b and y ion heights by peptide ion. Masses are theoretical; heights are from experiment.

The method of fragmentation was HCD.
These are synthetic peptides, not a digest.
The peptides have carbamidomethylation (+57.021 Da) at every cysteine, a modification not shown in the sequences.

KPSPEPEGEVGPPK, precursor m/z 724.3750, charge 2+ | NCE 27
- 147.113 [3] y1
- 226.155 [88] b2
- 244.166 [14] y2
- 313.187 [31] b3
- 341.218 [56] y3
- 398.240 [52] y4
- 410.240 [2] b4
- 455.237 [8] y9++
- 476.225 [3] b9++
- 497.308 [42] y5
- 539.282 [35] b5
- 554.269 [9] b11++
- 568.285 [48] y11++
- 602.796 [18] b12++
- 611.801 [38] y12++
- 626.351 [3] y6
- 651.322 [11] b13++
- 660.328 [100] y13++
- 683.372 [15] y7
- 765.378 [12] b7
- 812.415 [2] y8
- 822.399 [3] b8
- 909.468 [74] y9
- 951.442 [35] b9
- 1038.510 [5] y10
- 1050.510 [29] b10
- 1107.532 [49] b11
- 1135.563 [70] y11
- 1204.584 [14] b12
- 1222.595 [60] y12
- 1319.648 [33] y13

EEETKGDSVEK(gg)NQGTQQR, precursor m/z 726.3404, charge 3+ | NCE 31
- 175.119 [11] y1
- 259.092 [10] b2
- 303.178 [14] y2
- 359.186 [5] y6++
- 388.135 [6] b3
- 431.236 [13] y3
- 532.284 [14] y4
- 537.276 [24] y8++
- 589.305 [100] y5
- 601.797 [9] y9++
- 673.807 [6] b11++
- 674.299 [7] b6
- 694.847 [10] y11++
- 717.364 [54] y6
- 730.829 [6] b12++
- 780.872 [7] y13++
- 789.326 [6] b7
- 794.858 [7] b13++
- 831.407 [59] y7
- 844.919 [13] y14++
- 876.358 [6] b8
- 895.443 [12] y15++
- 959.964 [18] y16++
- 975.427 [12] b9
- 1073.545 [15] y8
- 1104.469 [17] b10
- 1202.587 [6] y9

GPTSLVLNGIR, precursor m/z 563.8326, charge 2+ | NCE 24
- 155.081 [19] b2
- 175.119 [10] y1
- 256.129 [28] b3
- 288.203 [3] y2
- 343.161 [10] b4
- 345.224 [14] y3
- 392.756 [1] y7++
- 456.245 [22] b5
- 459.267 [35] y4
- 486.795 [3] y9++
- 535.322 [10] y10++
- 555.314 [40] b6
- 572.352 [77] y5
- 668.398 [7] b7
- 671.420 [100] y6
- 782.441 [1] b8
- 784.504 [29] y7
- 871.536 [35] y8
- 952.546 [1] b10
- 972.584 [21] y9

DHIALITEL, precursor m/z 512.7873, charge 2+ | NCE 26
- 132.102 [53] y1
- 253.093 [11] b2
- 261.145 [15] y2
- 332.195 [2] b6++
- 362.192 [20] y3
- 366.177 [19] b3
- 382.719 [7] b7++
- 437.214 [33] b4
- 447.240 [2] b8++
- 475.276 [3] y4
- 550.298 [100] b5
- 663.382 [89] b6
- 764.430 [42] b7
- 893.473 [33] b8

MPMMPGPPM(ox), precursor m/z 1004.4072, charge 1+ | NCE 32
- 229.101 [10] b2
- 263.106 [16] y2
- 360.159 [100] y3
- 417.180 [17] y4
- 491.181 [8] b4
- 514.233 [92] y5
- 588.234 [2] b5
- 645.273 [13] y6
- 742.308 [2] b7
- 873.367 [2] y8

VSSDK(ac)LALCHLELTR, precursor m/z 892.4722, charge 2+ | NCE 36
- 175.119 [13] y1
- 187.108 [7] b2
- 276.167 [8] y2
- 389.167 [4] b4
- 389.251 [16] y3
- 464.737 [4] y7++
- 518.293 [14] y4
- 521.279 [2] y8++
- 556.798 [5] y9++
- 559.272 [6] b5
- 613.340 [3] y10++
- 631.377 [17] y5
- 672.356 [1] b6
- 698.392 [5] y11++
- 743.393 [3] b7
- 755.906 [1] y12++
- 768.436 [29] y6
- 799.422 [3] y13++
- 842.938 [2] y14++
- 928.467 [52] y7
- 1041.551 [52] y8
- 1112.588 [100] y9
- 1153.567 [1] b10
- 1225.672 [47] y10
- 1395.778 [9] y11
- 1510.805 [4] y12
- 1597.837 [4] y13
- 1684.869 [1] y14

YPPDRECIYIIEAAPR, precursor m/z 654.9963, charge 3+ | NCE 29
- 175.119 [4] y1
- 261.123 [10] b2
- 272.172 [3] y2
- 328.690 [2] y6++
- 343.209 [5] y3
- 414.246 [20] y4
- 459.692 [3] b7++
- 516.234 [18] b8++
- 543.289 [29] y5
- 597.766 [11] b9++
- 654.308 [4] b10++
- 656.373 [33] y6
- 745.893 [6] y12++
- 769.457 [14] y7
- 803.406 [2] y13++
- 851.933 [100] y14++
- 900.459 [9] y15++
- 918.377 [3] b7
- 932.520 [7] y8
- 1031.462 [9] b8
- 1194.525 [7] b9
- 1307.609 [4] b10

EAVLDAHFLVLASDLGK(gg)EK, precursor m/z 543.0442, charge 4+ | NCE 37
- 147.113 [6] y1
- 201.087 [13] b2
- 259.650 [3] y3++
- 276.155 [11] y2
- 288.161 [1] y4++
- 300.155 [9] b3
- 344.703 [5] y5++
- 402.217 [1] y6++
- 442.219 [2] b8++
- 445.733 [1] y7++
- 498.761 [2] b9++
- 518.293 [26] y3
- 524.291 [1] y13+++
- 528.266 [2] b5
- 548.295 [2] b10++
- 575.315 [100] y4
- 688.399 [33] y5
- 736.362 [2] b7
- 803.426 [18] y6
- 883.431 [6] b8
- 890.458 [25] y7
- 935.507 [1] y16++
- 961.495 [17] y8
- 996.515 [11] b9
- 1074.579 [4] y9
- 1095.583 [14] b10
- 1208.667 [1] b11

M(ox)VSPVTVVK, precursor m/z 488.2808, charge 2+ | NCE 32
- 147.113 [25] y1
- 246.181 [22] y2
- 247.111 [50] b2
- 321.713 [12] y6++
- 334.143 [25] b3
- 345.250 [12] y3
- 365.229 [5] y7++
- 446.297 [29] y4
- 530.264 [2] b5
- 545.366 [7] y5
- 631.312 [2] b6
- 642.419 [64] y6
- 729.451 [100] y7
- 828.519 [12] y8

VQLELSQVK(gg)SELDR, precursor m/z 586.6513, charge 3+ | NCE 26
- 175.119 [4] y1
- 228.134 [47] b2
- 290.146 [4] y2
- 341.218 [6] b3
- 403.230 [4] y3
- 431.225 [11] y6++
- 470.261 [3] b4
- 480.759 [6] y7++
- 532.273 [5] y4
- 544.788 [3] y8++
- 570.325 [1] b9++
- 583.345 [3] b5
- 588.304 [20] y9++
- 619.305 [31] y5
- 644.846 [18] y10++
- 670.377 [5] b6
- 709.368 [23] y11++
- 765.910 [100] y12++
- 798.436 [5] b7
- 829.939 [8] y13++
- 861.442 [21] y6
- 897.504 [2] b8
- 960.511 [11] y7
- 1088.569 [3] y8
- 1175.601 [7] y9
- 1288.686 [2] y10

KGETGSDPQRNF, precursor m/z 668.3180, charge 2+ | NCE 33
- 166.086 [6] y1
- 186.124 [5] b2
- 315.166 [10] b3
- 416.214 [3] b4
- 436.230 [4] y3
- 473.235 [2] b5
- 528.757 [7] b10++
- 585.779 [11] b11++
- 661.342 [100] y5
- 675.294 [57] b7
- 776.369 [4] y6
- 863.401 [3] y7
- 920.422 [14] y8
- 1021.470 [11] y9
- 1150.512 [5] y10
- 1207.534 [18] y11

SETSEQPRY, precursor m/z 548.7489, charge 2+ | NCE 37
- 182.081 [28] y1
- 217.082 [48] b2
- 318.130 [9] b3
- 338.182 [4] y2
- 435.235 [49] y3
- 563.294 [39] y4
- 692.336 [31] y5
- 779.368 [52] y6
- 880.416 [100] y7